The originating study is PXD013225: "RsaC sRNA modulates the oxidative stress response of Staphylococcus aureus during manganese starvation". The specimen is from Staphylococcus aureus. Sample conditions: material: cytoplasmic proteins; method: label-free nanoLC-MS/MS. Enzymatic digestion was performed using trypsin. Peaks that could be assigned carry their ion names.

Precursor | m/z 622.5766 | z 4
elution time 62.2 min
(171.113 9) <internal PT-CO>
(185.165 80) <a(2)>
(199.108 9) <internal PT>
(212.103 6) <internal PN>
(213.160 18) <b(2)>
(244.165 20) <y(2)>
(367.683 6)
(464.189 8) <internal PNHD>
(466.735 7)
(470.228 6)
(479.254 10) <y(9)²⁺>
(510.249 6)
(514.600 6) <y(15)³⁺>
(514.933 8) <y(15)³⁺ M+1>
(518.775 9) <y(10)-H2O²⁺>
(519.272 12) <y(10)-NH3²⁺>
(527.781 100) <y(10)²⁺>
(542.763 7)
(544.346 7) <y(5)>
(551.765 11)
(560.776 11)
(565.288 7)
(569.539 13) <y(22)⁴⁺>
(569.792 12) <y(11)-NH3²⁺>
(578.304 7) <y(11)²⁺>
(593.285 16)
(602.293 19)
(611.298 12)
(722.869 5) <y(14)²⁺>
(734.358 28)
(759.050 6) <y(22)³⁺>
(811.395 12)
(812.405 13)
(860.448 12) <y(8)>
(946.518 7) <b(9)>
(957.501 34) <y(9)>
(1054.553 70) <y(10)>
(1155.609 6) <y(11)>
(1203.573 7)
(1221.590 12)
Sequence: VIPNHDKAAPTSTTPPSNDKTAPK
ID confidence: 45%
Other possibilities: VLPNHDKAAPTSTTPPSNDKTAPK (45%)